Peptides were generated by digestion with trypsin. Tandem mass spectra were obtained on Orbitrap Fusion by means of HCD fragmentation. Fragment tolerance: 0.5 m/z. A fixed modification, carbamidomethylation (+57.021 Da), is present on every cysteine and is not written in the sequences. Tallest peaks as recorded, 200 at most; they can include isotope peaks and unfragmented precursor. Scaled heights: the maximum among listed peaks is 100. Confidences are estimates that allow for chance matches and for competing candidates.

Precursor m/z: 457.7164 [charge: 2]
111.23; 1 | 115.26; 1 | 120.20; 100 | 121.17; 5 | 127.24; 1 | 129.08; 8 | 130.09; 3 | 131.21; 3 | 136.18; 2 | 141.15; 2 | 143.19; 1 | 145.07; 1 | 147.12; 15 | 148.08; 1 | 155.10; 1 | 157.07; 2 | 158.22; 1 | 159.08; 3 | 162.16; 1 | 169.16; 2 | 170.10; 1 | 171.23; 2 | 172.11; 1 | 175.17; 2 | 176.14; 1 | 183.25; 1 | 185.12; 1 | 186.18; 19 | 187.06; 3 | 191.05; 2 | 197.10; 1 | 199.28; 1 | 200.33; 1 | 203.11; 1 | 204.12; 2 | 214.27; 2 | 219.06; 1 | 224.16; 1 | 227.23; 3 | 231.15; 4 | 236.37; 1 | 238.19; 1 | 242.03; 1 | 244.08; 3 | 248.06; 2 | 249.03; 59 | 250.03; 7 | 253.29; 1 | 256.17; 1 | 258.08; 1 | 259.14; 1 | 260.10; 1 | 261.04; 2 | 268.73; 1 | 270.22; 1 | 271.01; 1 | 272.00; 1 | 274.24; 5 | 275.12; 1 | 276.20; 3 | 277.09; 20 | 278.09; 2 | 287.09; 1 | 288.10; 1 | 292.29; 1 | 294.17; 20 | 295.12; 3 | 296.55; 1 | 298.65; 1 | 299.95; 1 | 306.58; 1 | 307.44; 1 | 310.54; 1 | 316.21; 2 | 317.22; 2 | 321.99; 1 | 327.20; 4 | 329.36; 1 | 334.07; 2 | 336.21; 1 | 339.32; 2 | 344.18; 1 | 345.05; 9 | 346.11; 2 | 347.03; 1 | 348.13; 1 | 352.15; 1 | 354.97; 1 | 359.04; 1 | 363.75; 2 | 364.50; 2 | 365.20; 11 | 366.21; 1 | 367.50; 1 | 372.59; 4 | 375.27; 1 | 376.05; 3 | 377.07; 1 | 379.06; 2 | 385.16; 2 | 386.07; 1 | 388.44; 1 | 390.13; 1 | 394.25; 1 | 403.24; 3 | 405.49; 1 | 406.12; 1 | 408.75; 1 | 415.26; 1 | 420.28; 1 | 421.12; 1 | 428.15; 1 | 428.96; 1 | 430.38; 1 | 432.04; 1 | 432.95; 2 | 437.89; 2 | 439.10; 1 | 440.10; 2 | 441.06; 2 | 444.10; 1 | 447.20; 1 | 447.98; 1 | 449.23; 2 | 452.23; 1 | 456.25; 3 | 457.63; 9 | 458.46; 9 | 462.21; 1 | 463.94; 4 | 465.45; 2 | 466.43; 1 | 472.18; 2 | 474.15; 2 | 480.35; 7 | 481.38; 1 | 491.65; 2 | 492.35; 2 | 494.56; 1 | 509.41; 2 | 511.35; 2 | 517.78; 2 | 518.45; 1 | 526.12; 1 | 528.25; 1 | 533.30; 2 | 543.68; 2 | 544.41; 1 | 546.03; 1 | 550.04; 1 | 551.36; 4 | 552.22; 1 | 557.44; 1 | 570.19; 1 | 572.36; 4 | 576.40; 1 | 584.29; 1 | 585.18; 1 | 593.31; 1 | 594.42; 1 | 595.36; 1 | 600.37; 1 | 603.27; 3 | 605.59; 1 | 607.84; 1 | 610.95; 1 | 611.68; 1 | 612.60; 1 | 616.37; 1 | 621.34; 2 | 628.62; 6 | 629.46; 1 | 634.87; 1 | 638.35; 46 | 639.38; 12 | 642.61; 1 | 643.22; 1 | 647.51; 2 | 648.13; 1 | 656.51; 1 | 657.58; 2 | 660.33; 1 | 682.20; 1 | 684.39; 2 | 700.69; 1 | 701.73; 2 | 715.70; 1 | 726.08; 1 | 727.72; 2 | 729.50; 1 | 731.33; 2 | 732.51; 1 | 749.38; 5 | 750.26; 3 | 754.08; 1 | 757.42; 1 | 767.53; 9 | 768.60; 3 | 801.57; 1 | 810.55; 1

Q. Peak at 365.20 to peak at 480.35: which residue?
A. The interval measures 115.15 and matches aspartate (D), residue mass 115.03.

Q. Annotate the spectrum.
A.
249.03  a2
638.35  y6
294.17  y2
277.09  b2
147.12  y1
639.38  y6 13C
365.20  y3
767.53  y7
129.08  y1-H2O
480.35  y4
749.38  y7-H2O
551.36  y5
768.60  y7 13C
603.27  b6-H2O
366.21  y3 13C
552.22  y5 13C
481.38  y4 13C

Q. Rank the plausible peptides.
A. FESADAFK (firm, 99%)